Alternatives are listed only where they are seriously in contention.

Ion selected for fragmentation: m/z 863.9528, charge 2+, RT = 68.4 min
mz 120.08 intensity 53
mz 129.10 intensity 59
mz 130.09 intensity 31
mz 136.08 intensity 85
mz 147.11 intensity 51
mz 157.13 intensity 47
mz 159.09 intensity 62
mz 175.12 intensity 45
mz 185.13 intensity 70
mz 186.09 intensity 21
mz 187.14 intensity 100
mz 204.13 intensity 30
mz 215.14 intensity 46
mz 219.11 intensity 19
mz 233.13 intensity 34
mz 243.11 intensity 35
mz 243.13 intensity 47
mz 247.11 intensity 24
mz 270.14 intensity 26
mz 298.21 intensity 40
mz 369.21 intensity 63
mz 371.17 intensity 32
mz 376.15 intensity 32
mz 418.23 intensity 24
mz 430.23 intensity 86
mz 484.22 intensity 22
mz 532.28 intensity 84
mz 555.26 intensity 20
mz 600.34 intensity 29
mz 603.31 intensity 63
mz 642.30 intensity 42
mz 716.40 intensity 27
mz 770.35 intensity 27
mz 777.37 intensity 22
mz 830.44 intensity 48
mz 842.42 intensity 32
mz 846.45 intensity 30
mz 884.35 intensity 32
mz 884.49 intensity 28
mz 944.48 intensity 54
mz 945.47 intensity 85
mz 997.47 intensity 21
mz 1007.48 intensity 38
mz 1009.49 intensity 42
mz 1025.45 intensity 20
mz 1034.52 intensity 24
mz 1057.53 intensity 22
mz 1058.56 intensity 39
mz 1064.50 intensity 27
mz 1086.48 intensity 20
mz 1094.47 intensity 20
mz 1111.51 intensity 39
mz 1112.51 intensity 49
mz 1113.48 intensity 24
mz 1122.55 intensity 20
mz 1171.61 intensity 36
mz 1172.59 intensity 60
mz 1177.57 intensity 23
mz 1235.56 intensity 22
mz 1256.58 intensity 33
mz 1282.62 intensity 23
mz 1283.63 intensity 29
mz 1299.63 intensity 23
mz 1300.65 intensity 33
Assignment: ALLEQNLN[+0.9840]NLANAAEK
Conf.: probable, 90%
Close rivals: ALLEQN[+0.9840]LNNLANAAEK [unlikely, 5%]
Formula: C73H123N21O27 | Monoisotopic mass: 1725.8897 Da | Mass error: +0.8 ppm | Share of listed intensity explained: 33% | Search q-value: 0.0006 | Protein match: Putative tetratricopeptide repeat domain protein (PBR_1916, D8DZ11) | Residues: 35-50 | Observed mass: 1725.891 Da
Marked peaks (first sequence):
- y1-H2O, 129.10
- y1-NH3, 130.09
- y1, 147.11
- a2, 157.13
- b2, 185.13
- b3, 298.21
- y4, 418.23
- y5, 532.28
- y6, 603.31
- y7, 716.40
- y8, 830.44
- y9, 945.47
- y10, 1058.56
- y11, 1172.59
- y12-H2O, 1282.62
- y12-NH3, 1283.63
- y12, 1300.65

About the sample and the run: The sample analysed here came from Segatella baroniae B14. Recorded for this sample: strain: B14; material: cells; medium: M2-B. Enzyme used for proteolysis: trypsin. The measurements used Q Exactive HF as the mass spectrometer and HCD for fragmentation.